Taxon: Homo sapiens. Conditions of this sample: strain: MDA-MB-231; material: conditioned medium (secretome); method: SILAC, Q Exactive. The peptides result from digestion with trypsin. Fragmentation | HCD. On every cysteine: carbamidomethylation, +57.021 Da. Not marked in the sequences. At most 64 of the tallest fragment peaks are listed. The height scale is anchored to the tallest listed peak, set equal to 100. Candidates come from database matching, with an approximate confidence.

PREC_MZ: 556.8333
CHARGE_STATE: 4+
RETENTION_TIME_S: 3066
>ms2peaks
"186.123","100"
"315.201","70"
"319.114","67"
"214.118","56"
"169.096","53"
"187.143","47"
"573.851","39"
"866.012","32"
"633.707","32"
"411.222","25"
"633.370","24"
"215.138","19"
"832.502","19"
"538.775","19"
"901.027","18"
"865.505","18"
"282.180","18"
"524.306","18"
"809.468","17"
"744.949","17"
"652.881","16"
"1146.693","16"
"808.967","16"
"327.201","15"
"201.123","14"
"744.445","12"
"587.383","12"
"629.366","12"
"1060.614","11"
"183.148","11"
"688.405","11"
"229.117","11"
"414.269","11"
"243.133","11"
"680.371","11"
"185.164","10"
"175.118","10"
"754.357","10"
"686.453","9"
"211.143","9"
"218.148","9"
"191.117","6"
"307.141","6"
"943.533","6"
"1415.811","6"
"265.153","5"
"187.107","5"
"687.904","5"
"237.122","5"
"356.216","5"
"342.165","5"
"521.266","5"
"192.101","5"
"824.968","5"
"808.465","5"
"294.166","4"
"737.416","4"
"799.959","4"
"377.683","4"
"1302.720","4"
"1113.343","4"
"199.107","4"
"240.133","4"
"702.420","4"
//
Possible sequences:
#1 NVIPALELVEPIKKHEVPAK (prob. 99%)
Mods: none | Error: +2.2 ppm | Matched intensity: 69% | Backbone bonds with an ion: 13 of 19 | Protein: Prosaposin (PSAP, P07602) | Residues: 291-310 | Protein's organism: Homo sapiens | Measured neutral mass: 2223.304 Da
Ions assigned: internal PA = 169.096; internal IP-28 = 183.148; a2 = 186.123; y2-17 = 201.123; internal IP = 211.143; b2 = 214.118; internal LE-28 = 215.138; y2 = 218.148; internal VE = 229.117; internal LE = 243.133; internal IPA = 282.180; y3 = 315.201; b3 = 327.201; internal LEL = 356.216; internal PALE = 411.222; y4 = 414.269; internal PALEL = 524.306; y10(2+) = 573.851; y11-18(2+) = 629.366; y17(3+) = 633.370; y17(3+) iso1 = 633.707; y6 = 680.371; y12(2+) = 687.904; b7 = 737.416; y13(2+) = 744.445; y13(2+) iso1 = 744.949; y14-18(2+) = 799.959; y7 = 808.465; y14(2+) = 808.967; y14(2+) iso1 = 809.468; y15(2+) = 865.505; y15(2+) iso1 = 866.012; y16(2+) = 901.027; y10 = 1146.693